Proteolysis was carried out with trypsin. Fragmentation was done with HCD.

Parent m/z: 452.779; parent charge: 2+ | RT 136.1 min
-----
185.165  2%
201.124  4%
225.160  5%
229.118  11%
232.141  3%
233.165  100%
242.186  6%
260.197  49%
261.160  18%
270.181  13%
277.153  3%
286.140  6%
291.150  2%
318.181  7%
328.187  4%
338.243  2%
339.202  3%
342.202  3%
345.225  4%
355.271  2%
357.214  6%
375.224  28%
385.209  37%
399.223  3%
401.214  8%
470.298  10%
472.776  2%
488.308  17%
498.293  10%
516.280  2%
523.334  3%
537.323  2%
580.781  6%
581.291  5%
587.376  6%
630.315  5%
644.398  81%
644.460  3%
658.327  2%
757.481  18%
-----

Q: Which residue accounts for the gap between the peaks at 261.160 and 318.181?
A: Gap of 57.021 observed, consistent with residue mass 57.021 for glycine (G).

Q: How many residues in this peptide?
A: The peptide has 8 residues.

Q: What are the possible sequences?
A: FLGVIDLK
Confidence: 0.99
Other possibilities: nothing close

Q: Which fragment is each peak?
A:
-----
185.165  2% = ?
201.124  4% = int ID-CO
225.160  5% = ?
229.118  11% = int ID
232.141  3% = ?
233.165  100% = a2
242.186  6% = y2-H2O
260.197  49% = y2
261.160  18% = b2
270.181  13% = int LGV
277.153  3% = ?
286.140  6% = ?
291.150  2% = ?
318.181  7% = b3
328.187  4% = int VID
338.243  2% = ?
339.202  3% = ?
342.202  3% = int IDL
345.225  4% = ?
355.271  2% = ?
357.214  6% = y3-H2O
375.224  28% = y3
385.209  37% = int GVID
399.223  3% = ?
401.214  8% = ?
470.298  10% = y4-H2O
472.776  2% = ?
488.308  17% = y4
498.293  10% = ?
516.280  2% = ?
523.334  3% = ?
537.323  2% = ?
580.781  6% = ?
581.291  5% = ?
587.376  6% = y5
630.315  5% = ?
644.398  81% = y6
644.460  3% = ?
658.327  2% = ?
757.481  18% = y7
-----